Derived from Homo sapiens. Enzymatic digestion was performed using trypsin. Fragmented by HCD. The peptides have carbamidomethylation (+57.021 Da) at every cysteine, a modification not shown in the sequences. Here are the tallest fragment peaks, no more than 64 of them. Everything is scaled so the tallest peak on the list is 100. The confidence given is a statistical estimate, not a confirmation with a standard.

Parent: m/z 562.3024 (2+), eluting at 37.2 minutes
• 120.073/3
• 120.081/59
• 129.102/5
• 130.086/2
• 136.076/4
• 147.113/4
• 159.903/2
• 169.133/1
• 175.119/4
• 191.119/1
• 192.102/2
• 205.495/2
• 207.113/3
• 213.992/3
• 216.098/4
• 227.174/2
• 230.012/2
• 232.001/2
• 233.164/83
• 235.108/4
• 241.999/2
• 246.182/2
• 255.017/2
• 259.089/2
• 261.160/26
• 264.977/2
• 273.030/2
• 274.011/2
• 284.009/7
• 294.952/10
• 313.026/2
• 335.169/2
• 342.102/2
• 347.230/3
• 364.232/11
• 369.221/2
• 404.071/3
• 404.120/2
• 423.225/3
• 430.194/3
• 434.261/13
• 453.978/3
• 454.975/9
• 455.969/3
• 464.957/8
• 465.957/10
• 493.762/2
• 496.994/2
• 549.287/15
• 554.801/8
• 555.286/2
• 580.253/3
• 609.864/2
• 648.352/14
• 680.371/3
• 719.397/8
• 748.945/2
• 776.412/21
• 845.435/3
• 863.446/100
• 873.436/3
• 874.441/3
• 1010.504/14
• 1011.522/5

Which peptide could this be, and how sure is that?
LFSGAVDSTVK
Match probability: 0.99
Not ruled out: none found

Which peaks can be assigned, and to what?
- 147.113: y1
- 246.182: y2
- 347.230: y3
- 434.261: y4
- 549.287: y5
- 648.352: y6
- 719.397: y7
- 776.412: y8
- 863.446: y9
- 1010.504: y10
- 261.160: b2
- 129.102: y1-H2O
- 130.086: y1-NH3
- 845.435: y9-H2O
- 423.225: y9-H2O^2
- 233.164: a2
- 207.113: int. FS-CO
- 216.098: int. SGA
- 235.108: int. FS
- 120.081: imm F

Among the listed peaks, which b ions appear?
b2.